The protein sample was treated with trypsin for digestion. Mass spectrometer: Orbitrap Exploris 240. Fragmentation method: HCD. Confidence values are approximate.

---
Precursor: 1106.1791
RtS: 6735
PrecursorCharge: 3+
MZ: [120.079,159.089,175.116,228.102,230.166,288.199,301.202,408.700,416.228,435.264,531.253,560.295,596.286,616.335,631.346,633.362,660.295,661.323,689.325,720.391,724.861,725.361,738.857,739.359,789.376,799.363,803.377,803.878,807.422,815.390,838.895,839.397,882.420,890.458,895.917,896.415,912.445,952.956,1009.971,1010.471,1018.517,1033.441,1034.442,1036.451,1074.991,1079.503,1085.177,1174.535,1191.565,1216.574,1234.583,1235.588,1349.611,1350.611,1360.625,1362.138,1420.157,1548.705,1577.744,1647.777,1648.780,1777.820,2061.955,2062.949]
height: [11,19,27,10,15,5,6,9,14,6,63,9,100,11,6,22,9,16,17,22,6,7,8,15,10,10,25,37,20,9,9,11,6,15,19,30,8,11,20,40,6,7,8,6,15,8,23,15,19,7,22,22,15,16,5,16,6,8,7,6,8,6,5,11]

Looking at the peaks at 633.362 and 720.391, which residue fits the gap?
The observed gap, 87.029, agrees with the residue mass of serine (S), 87.032.

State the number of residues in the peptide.
Residue count: 26.

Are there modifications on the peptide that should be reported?
Yes. Reportable: a TMT 6/10/11-plex tag on the N-terminus and oxidation on M19.

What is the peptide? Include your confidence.
(+229.16)-ADDERIFDWVEANLDESQM(+15.99)SSPTFLR
Estimated probability: 99%

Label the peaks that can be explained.
imm F at 120.08, imm W at 159.09, y1 at 175.12, intact tag at 230.17, y2 at 288.20, b1 at 301.20, b5^2 at 408.70, b2 at 416.23, y3 at 435.26, b3 at 531.25, b8^2 at 596.29, y5-NH3 at 616.34, y5 at 633.36, b4 at 660.30, b9^2 at 689.33, y6 at 720.39, b10^2 at 738.86, b5-NH3 at 799.36, b11^2 at 803.38, b11^2 M+1 at 803.88, y7 at 807.42, b12^2 at 838.90, b12^2 M+1 at 839.40, y8-CH4SO at 890.46, b13^2 at 895.92, b13^2 M+1 at 896.42, b6-NH3 at 912.45, b15^2 at 1009.97, b15^2 M+1 at 1010.47, y9-CH4SO at 1018.52, b8-NH3 at 1174.54, b8 at 1191.57, y11-CH4SO at 1234.58, y11-CH4SO M+1 at 1235.59, y12-CH4SO at 1349.61, y12-CH4SO M+1 at 1350.61, b9-NH3 at 1360.63, y15-CH4SO at 1647.78, y15-CH4SO M+1 at 1648.78, y18-CH4SO at 2061.96, y18-CH4SO M+1 at 2062.95

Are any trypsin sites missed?
1 skipped, after R5.

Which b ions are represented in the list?
b1, b2, b3, b4, b5, b8, b9, b10, b11, b12, b13 and b15.

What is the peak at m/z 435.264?
m/z: 435.264 | Ion: y3 | Description: the last 3 residues (FLR), charge 1+